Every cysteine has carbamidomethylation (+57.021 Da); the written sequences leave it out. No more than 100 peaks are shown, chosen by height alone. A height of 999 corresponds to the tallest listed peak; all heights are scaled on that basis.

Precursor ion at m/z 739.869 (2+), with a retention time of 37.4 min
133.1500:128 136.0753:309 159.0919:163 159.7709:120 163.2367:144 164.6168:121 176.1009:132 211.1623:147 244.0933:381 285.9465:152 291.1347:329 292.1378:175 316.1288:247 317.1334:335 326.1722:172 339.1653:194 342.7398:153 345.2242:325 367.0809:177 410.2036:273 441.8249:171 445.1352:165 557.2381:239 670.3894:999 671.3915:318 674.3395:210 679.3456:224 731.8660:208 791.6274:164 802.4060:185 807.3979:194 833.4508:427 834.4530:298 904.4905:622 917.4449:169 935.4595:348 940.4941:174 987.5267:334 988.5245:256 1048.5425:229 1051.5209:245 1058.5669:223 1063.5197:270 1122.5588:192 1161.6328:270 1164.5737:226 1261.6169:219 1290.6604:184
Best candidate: ENLAM[+15.9949]AYPLDLGR
Match confidence: secure
Runners-up: none
PTMs: oxidation on M5
Molecular formula: C64H103N17O21S
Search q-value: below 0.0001
Species: Flavobacterium johnsoniae
Annotation: 345.22 = y3+ | 670.39 = y6+ | 833.45 = y7+ | 904.49 = y8+ | 1051.52 = y9+ | 1122.56 = y10+ | 244.09 = b2+ | 987.53 = y9-CH4SO+ | 1058.57 = y10-CH4SO+ | 339.17 = b3-H2O+ | 410.20 = b4-H2O+ | 557.24 = b5-H2O+ | 326.17 = int(PLD) | 136.08 = Y immonium | 671.39 = y6+ M+1 | 834.45 = y7+ M+1 | 988.52 = y9-CH4SO+ M+1

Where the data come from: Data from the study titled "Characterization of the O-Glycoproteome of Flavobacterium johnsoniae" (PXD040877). Sample origin: Flavobacterium johnsoniae UW101. The protease used was trypsin. Mass spectrometer used: Orbitrap Fusion Lumos.